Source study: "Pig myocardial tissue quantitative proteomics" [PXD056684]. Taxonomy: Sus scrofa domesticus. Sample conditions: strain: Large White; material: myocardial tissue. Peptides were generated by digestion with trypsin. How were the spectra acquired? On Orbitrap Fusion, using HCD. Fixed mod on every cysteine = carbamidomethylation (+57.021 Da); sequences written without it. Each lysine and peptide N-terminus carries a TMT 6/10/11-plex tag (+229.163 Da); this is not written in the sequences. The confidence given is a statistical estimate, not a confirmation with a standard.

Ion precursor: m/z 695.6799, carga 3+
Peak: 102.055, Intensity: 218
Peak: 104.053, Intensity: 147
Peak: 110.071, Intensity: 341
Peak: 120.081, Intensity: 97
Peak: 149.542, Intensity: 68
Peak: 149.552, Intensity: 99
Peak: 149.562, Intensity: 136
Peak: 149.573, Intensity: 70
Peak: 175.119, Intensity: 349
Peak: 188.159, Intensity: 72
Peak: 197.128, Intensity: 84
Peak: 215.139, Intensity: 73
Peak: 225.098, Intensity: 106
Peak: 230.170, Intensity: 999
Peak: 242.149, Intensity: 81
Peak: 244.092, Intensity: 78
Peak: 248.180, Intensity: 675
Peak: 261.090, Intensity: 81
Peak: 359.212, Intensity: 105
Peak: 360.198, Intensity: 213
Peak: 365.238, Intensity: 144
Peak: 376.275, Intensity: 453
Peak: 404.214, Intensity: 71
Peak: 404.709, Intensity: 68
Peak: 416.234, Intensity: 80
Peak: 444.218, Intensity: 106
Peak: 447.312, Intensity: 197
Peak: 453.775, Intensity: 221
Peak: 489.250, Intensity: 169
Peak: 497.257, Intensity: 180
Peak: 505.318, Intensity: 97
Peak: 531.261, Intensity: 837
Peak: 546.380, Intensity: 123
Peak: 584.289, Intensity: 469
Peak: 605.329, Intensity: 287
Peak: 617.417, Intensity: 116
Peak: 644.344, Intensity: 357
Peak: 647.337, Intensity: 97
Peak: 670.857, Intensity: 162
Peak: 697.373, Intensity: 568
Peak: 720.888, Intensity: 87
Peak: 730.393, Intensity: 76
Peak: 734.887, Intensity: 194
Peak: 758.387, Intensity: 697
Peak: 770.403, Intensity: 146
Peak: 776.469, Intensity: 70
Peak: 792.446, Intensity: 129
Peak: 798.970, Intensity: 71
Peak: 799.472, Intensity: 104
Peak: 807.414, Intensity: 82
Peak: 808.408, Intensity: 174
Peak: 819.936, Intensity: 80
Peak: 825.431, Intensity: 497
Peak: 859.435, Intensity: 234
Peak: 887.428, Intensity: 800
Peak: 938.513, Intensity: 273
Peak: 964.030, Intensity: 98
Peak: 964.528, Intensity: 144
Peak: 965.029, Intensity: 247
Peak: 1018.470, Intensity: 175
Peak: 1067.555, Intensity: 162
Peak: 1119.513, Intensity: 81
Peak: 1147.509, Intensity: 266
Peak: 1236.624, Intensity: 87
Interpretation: EGDLNEMEIQLSHANR, 99%
Chemical formula: C83[13C]4H142N25[15N]O31S; Precursor mass error: +0.9 ppm; Bonds covered: 14 of 15; Measured neutral mass: 2084.018 Da; Specificity: one end was not made by the enzyme
Fragment ions: 102.055 Imm-E, 104.053 Imm-M, 110.071 Imm-H, 175.119 y(1), 225.098 internal SH, 230.170 intact tag, 242.149 internal IQ, 244.092 internal NE, 261.090 internal EM, 359.212 b(1), 360.198 y(3), 404.214 y(7)-H2O(2+), 404.709 y(7)-NH3(2+), 416.234 b(2), 497.257 y(4), 531.261 b(3), 584.289 y(5), 644.344 b(4), 697.373 y(6), 730.393 a(5), 758.387 b(5), 807.414 y(7)-H2O, 808.408 y(7)-NH3, 825.431 y(7), 859.435 a(6), 887.428 b(6), 938.513 y(8), 1018.470 b(7), 1067.555 y(9), 1119.513 a(8), 1147.509 b(8)